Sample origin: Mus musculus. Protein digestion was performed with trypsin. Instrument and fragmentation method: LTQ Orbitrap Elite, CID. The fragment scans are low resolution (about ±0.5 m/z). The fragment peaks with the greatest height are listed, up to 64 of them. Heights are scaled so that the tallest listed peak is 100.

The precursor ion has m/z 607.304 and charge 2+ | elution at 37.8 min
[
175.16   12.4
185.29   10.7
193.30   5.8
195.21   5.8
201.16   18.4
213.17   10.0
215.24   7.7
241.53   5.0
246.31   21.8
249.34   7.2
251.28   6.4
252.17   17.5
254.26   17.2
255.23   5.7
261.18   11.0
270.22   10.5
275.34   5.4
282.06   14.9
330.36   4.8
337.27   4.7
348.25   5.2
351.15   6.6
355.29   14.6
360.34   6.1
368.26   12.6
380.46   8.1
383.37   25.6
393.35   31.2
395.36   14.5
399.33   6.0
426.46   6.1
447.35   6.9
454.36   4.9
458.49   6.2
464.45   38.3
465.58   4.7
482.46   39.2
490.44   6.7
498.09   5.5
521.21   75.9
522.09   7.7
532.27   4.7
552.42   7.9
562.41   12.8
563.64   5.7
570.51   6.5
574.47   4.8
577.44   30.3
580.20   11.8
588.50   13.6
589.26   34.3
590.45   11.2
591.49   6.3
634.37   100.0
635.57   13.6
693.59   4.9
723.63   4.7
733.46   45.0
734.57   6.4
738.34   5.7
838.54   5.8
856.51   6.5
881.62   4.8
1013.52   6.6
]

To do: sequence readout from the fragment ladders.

Charge 2+ and m/z 607.304 put the neutral mass of the precursor at 1212.593 Da.

y ladder from the C-terminus, baseline water + proton = 19.018:
y1 175.16: +156.14 = R
y2 246.31: +71.15 = A
y3 393.35: +147.04 = perhaps F, or M(+15.99)
y4 521.21: +127.86 = K/Q
y5 634.37: +113.16 = L/I
y6 733.46: +99.09 = V
y? 1013.52: +280.06 = a gap, left open
Final y -> MH+: 200.08 = possibly A + E, or C + P, or L/I + S, or T + V (order not shown)

With a proton (1.007) as the starting point, the b ladder from the N-terminus reads:
b2 201.16: +200.15 = possibly A + E, or C + P, or L/I + S, or T + V (order not shown)
b? 368.26: +167.10 = a gap, left open
b? 580.20: +211.94 = possibly D + P, or L/I + V (order not shown)
b? 693.59: +113.39 = L/I

The complement of y 733.46 lies 112.89 from b 368.26: L/I

So far the sequence reads <200.15><167.10>LVL(K/Q)<147.04>AR, with masses in place of the unread parts. Each L may be isoleucine.

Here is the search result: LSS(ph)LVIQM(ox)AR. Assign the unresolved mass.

200.15: LS, 200.116 by calculation
167.10: S(ph), 166.998 by calculation
147.04: M(ox), 147.035 by calculation
The whole peptide comes to 1212.594 Da, against 1212.593 measured.

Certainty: 0.90
Not ruled out: LS(ph)SLVIQM(ox)AR, 0.05
Fragment assignments (best match): y1 (175.16) | b2 (201.16) | y2 (246.31) | b3-H3PO4 (270.22) | b3 (368.26) | b4-H3PO4 (383.37) | y3 (393.35) | y8-H3PO4 2+ (458.49) | b5-H3PO4 (482.46) | y4 (521.21) | y4 isotope (522.09) | b5-H2O (562.41) | b5 (580.20) | y5 (634.37) | b6 (693.59) | b7-H3PO4 (723.63) | y6 (733.46) | y6 isotope (734.57) | y8 (1013.52)